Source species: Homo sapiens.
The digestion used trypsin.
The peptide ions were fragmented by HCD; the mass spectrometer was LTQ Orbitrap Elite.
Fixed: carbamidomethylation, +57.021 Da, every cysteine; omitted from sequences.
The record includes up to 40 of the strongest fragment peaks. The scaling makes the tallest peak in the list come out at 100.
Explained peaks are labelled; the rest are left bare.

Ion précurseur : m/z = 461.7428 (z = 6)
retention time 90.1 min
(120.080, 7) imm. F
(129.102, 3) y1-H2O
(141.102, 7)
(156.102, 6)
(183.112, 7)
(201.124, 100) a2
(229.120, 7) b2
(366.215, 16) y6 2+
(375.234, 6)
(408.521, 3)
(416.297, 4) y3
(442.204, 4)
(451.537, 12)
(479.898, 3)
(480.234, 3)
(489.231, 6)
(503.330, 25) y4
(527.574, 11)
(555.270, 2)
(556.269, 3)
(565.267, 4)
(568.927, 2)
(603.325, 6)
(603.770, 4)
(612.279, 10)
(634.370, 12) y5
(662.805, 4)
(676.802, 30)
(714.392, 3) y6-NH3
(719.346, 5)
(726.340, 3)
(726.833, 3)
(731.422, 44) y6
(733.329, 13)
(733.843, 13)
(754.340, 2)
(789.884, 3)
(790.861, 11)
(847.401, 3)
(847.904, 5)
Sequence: DLDIFDRVGHSTAHDEIIPMSIRK (prob. 60%)
Observed mass: 2764.413 Da